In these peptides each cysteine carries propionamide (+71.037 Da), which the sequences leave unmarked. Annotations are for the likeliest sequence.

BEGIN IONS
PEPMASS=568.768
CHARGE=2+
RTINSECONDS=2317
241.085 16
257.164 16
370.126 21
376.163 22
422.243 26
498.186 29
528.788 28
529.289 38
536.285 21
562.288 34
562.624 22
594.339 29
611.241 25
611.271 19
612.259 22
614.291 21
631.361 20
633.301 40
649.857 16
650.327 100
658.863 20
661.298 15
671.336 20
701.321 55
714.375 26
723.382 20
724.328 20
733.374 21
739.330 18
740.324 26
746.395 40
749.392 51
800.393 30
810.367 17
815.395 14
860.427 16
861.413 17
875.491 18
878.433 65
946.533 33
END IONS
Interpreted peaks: {"422.243": "y3+", "536.285": "y4+", "650.327": "y5+", "749.392": "y6+", "878.433": "y7+", "633.301": "y5-NH3+", "860.427": "y7-H2O+", "861.413": "y7-NH3+", "241.085": "b2-H2O+", "370.126": "b3-H2O+", "376.163": "int NNF"}
Match: EEEVNNFQK
Confidence: very strong, 99%
Modified residues: none | Formula: C48H73N13O19 | Theoretical neutral mass: 1135.5146 Da | Source protein: Septin-11 (SEPTIN11, Q9NVA2) | Organism: Homo sapiens | Neutral mass: 1135.521 Da

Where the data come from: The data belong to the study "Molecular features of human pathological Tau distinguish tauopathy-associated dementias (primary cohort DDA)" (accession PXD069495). The sample was sourced from Homo sapiens. The sample: material: cerebral cortex; clinical group: Alzheimer disease; extract: sarkosyl-insoluble fraction. The sample was digested using trypsin. These spectra were measured on timsTOF Pro.